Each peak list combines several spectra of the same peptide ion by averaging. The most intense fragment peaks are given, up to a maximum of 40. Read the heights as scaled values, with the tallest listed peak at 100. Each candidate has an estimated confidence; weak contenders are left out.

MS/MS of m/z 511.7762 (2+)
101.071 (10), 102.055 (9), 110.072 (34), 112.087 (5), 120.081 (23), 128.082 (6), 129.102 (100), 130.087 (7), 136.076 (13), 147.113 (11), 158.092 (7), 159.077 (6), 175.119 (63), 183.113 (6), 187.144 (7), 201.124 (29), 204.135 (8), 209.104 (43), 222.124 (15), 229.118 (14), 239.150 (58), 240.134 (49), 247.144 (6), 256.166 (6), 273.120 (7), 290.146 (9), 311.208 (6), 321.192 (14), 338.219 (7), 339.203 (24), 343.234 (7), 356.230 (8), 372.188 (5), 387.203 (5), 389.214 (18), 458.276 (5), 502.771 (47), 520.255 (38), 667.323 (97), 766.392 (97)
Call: QKVFMVDR
Estimated confidence: secure, 99%
Modifications: none
Chemical formula: C45H75N13O12S
Theoretical neutral mass: 1021.5379 Da
Matched intensity: 62%
Backbone bonds with an ion: 6 of 7
Residues whose order the peaks leave open: Q1-K2
Peaks accounted for:
m/z 101.07: a1
m/z 112.09: imm(R-NH3)
m/z 120.08: imm(F)
m/z 158.09: y1-NH3
m/z 175.12: y1
m/z 239.15: b2-H2O
m/z 240.13: b2-NH3
m/z 247.14: int(VF)
m/z 273.12: y2-NH3
m/z 290.15: y2
m/z 338.22: b3-H2O
m/z 339.20: b3-NH3
m/z 356.23: b3
m/z 372.19: y3-NH3
m/z 389.21: y3
m/z 502.77: precursor-H2O++
m/z 520.26: y4
m/z 667.32: y5
m/z 766.39: y6

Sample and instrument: The analysed material came from Escherichia coli. Fragmentation by HCD.